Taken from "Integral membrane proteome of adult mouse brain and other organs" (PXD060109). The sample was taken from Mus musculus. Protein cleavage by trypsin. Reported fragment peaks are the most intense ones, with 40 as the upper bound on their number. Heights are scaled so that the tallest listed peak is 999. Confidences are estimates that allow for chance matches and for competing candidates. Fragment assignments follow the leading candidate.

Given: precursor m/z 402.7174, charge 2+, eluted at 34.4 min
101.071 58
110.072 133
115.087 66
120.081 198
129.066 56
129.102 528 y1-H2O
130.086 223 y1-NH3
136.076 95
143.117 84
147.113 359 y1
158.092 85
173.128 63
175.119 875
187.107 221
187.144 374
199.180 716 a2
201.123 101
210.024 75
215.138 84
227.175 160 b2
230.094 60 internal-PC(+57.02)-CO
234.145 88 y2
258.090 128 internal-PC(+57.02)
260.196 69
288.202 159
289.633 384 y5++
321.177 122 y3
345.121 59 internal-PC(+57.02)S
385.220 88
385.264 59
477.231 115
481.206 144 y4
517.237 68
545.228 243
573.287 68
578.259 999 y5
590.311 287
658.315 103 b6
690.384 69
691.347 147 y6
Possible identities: {"LLPC(+57.02)SSK": "99%"}
Calculated monoisotopic mass: 803.4211 Da
Mass error: -1.1 ppm
Share of listed intensity explained: 53%
Bond coverage: 6 of 6
Protein's organism: Mus musculus
Precursor neutral mass: 803.420 Da
Order not shown by the fragments: none